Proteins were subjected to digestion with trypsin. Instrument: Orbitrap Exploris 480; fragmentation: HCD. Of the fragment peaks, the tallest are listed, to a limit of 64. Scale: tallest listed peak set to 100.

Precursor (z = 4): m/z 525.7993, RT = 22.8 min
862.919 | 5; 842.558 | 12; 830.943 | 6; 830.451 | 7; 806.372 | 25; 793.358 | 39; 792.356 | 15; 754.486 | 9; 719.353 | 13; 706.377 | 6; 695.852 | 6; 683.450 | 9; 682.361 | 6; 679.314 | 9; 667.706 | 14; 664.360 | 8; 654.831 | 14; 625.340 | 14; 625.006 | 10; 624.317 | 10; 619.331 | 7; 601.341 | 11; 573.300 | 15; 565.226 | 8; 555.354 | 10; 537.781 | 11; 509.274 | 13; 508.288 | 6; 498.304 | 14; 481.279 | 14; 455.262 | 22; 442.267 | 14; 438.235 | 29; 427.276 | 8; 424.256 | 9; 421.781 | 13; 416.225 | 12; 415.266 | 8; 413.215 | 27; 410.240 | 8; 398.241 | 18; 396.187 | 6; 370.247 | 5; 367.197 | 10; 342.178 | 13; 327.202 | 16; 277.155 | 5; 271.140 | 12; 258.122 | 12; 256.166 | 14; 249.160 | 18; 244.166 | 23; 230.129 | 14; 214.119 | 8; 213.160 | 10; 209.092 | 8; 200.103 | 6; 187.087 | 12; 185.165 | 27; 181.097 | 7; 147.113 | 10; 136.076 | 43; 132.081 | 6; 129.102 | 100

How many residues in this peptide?
It contains 19 residues.

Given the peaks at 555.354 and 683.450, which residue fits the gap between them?
Here the gap is 128.096, a match for lysine (K) with its residue mass of 128.095.

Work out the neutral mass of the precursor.
Mass (neutral) 2099.168 Da, computed as (m/z − 1.00728) × 4.

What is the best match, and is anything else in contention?
VKVNFGKTEEDVAKLPTPK - 99%

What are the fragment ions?
129.102: y1-H2O, 147.113: y1, 244.166: y2, 327.202: y3-H2O, 424.256: b4-NH3, 427.276: y8++, 442.267: y4, 555.354: y5, 624.317: b11++, 625.006: y17+++, 625.340: y17+++ 13C, 664.360: y12++, 667.706: y18+++, 683.450: y6, 754.486: y7, 830.451: y15++